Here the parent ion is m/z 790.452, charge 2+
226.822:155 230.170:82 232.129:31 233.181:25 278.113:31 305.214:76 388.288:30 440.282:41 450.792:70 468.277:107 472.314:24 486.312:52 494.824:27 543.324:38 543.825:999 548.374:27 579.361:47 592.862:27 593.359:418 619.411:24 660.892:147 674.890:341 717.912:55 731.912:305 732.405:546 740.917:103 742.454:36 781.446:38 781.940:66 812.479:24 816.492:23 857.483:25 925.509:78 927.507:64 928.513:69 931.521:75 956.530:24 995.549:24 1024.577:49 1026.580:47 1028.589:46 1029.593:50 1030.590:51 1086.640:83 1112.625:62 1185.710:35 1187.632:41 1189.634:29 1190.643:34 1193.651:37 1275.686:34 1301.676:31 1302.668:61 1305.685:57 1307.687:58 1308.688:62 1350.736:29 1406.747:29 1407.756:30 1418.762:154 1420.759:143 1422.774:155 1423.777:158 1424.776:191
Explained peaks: 232.129 y2 +NV | 1112.625 y7 | 468.277 b1 +(+304.21)-Y | 1086.640 b4 +K(+304.21)AD | 543.825 b4^2+ | 1185.710 b5 +V | 593.359 b5^2+ | 674.890 b6^2+ +Y | 731.912 b7^2+ +N | 440.282 a1 | 781.446 p-H2O^2+ | 781.940 p-NH3^2+ | 278.113 internal YN | 305.214 intact tag
Peptide candidates:
#1 (+304.21)-YK(+304.21)ADVYNV (confidence 85%)
#2 another sequence or form (confidence 15%)
Modified residues: a TMTpro tag on the N-terminus and a TMTpro tag on K2
Monoisotopic mass: 1578.8903 Da
Share of listed intensity explained: 43%
Source protein: Probable UDP-glucose 4-epimerase (Bd1678, Q6MMF5)
Residues: 320-327
Observed mass: 1578.889 Da
Order taken from the database: K2-D4

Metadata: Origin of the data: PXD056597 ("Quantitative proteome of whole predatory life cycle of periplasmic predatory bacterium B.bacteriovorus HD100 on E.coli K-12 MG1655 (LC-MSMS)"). The sample analysed here came from Bdellovibrio bacteriovorus HD100. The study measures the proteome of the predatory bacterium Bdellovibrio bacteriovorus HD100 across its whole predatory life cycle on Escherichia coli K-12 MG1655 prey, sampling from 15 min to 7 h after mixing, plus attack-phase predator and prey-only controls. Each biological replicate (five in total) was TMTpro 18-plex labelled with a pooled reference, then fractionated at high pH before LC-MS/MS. Experimental condition: strain: HD100 and K-12 MG1655; material: cell pellet; genotype: wild type; medium: Ca/HEPES buffer. Peptides were produced with trypsin as the protease. Spectra were acquired on Orbitrap Fusion Lumos.